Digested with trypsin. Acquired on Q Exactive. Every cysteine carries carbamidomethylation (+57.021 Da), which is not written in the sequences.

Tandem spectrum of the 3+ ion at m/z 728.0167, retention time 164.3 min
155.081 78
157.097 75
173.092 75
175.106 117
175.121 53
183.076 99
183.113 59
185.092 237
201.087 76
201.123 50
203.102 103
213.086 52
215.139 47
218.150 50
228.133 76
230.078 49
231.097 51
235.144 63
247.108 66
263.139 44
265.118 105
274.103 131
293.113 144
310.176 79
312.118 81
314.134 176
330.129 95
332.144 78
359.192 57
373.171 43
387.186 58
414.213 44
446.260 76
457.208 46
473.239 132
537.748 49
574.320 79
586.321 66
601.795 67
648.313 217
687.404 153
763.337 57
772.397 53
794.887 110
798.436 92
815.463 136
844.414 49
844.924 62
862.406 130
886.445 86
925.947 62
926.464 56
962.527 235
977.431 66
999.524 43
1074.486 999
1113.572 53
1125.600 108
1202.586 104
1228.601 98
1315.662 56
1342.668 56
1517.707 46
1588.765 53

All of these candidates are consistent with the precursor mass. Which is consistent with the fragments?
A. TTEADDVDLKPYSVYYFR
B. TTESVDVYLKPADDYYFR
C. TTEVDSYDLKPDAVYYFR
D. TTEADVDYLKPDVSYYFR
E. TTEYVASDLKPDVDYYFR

The answer is TTEYVASDLKPDVDYYFR, option E.

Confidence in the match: firm, 99%
Identified fragments:
- 175.121: y1
- 648.313: y4
- 763.337: y5
- 862.406: y6
- 977.431: y7
- 1074.486: y8
- 537.748: y8++
- 1202.586: y9
- 601.795: y9++
- 1315.662: y10
- 1517.707: y12
- 1588.765: y13
- 794.887: y13++
- 844.414: y14++
- 925.947: y15++
- 203.102: b2
- 332.144: b3
- 373.171: y5-H2O++
- 185.092: b2-H2O
- 314.134: b3-H2O
- 175.106: a2
- 213.086: internal PD
- 231.097: internal TE
- 235.144: internal YV-CO
- 263.139: internal YV
- 265.118: internal EY-CO
- 274.103: internal ASD
- 293.113: internal EY
- 330.129: internal DVD
- 387.186: internal ASDL
Likely interfering peptide: INDNLNWIYYK (2+, m/z 728.37): b2 228.133, y2 310.176, y3 473.239, y4 586.321, y5 772.397, y6 886.445, y7 999.524, y8 1113.572, y9 1228.601